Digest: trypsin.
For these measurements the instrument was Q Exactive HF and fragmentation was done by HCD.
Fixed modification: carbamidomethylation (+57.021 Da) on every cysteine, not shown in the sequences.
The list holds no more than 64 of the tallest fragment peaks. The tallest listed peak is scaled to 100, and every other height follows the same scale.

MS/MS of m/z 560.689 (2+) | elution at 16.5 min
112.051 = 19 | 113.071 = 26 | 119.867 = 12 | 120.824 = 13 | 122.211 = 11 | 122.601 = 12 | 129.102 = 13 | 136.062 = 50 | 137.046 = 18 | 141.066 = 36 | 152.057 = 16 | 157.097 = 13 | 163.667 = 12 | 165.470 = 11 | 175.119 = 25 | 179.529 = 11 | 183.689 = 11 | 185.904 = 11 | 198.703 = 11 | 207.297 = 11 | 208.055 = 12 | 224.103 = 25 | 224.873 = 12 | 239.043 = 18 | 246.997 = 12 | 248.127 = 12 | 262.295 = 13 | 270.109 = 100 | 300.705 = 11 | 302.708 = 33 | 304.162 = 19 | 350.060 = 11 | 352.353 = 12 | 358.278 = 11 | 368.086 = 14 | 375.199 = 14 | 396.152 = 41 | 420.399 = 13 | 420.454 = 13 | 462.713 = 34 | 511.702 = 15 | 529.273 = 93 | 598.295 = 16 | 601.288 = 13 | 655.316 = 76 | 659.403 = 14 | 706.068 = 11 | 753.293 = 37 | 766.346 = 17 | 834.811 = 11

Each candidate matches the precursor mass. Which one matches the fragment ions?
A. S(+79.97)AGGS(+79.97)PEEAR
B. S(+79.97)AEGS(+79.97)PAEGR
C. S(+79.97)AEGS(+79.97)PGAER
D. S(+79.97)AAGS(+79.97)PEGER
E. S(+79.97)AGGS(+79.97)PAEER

S(+79.97)AEGS(+79.97)PGAER (C). Tally of matched b and y ions: 4 for A, 5 for B, 7 for C, 3 for D and 4 for E.

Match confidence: 0.99
Labelled peaks: b2-H3PO4 (141.066); y1 (175.119); b2 (239.043); b3-H3PO4 (270.109); y2 (304.162); b3 (368.086); y3 (375.199); prec-H3PO4 2+ (511.702); y5 (529.273); y6-H3PO4 (598.295); y7-H3PO4 (655.316); y7 (753.293)